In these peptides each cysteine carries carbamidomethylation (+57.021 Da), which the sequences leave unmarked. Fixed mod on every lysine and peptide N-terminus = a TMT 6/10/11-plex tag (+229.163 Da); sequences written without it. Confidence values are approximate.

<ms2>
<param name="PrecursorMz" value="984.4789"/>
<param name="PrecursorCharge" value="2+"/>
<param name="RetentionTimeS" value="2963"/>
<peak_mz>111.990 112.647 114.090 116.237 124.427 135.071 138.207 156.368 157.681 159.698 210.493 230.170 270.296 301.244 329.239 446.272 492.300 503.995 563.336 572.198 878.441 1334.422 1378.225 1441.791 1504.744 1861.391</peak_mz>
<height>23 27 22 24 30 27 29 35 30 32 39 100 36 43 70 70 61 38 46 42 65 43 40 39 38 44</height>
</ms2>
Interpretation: VYAEADSQENADSLAR - 0.90
Mods: only the fixed ones
Calculated mass: 1966.9435 Da
Precursor error: -0.1 ppm
Bonds covered: 5 of 15
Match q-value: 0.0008
Taxon: Felis catus
Measured neutral mass: 1966.943 Da
Order not shown by the fragments: E4-D6, S7-D12, S13-R16
Fragment assignments:
mz,ion
446.27,y4
329.24,b1
492.30,b2
563.34,b3
878.44,b6
301.24,a1
230.17,tag ion

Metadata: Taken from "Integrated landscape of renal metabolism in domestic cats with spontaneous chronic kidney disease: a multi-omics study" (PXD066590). Sample organism: Felis catus. Experimental condition: material: kidney cortex. Enzyme: trypsin. The measurements were made on Orbitrap Fusion Lumos.